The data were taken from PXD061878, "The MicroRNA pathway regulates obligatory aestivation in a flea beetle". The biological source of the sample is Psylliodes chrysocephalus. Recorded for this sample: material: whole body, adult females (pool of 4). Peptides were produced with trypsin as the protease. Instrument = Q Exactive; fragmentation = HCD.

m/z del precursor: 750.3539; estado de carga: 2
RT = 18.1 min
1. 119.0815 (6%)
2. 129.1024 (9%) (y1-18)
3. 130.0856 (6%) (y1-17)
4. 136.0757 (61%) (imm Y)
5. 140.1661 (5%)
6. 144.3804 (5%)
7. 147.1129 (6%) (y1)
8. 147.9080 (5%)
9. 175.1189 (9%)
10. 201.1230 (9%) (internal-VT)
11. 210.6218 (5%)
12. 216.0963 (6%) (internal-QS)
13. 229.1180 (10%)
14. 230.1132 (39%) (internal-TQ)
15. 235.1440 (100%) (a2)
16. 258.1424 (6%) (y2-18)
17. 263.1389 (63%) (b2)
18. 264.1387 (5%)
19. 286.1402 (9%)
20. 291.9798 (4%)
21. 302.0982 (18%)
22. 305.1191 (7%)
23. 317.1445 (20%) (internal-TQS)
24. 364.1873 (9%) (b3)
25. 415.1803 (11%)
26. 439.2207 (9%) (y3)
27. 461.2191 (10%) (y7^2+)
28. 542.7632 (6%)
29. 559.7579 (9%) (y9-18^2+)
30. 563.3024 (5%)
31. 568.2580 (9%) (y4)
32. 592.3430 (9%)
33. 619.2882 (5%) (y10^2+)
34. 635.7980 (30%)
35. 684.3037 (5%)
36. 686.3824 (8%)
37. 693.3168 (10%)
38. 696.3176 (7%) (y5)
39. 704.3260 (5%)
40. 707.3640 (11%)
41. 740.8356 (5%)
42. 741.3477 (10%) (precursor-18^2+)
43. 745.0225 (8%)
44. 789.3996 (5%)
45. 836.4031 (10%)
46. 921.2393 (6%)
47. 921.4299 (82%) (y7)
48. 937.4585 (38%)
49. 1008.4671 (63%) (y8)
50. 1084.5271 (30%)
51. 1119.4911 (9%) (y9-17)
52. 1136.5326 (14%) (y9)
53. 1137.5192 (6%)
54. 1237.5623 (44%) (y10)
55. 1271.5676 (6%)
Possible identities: {"YVTQSPQQEYEK": "confident, 99%"}
Modified residues: none | Error: -0.5 ppm | Species: Psylliodes chrysocephalus | Neutral mass: 1498.693 Da | Stretches of unproven order: Y1-V2, P6-Q7, Y10-E11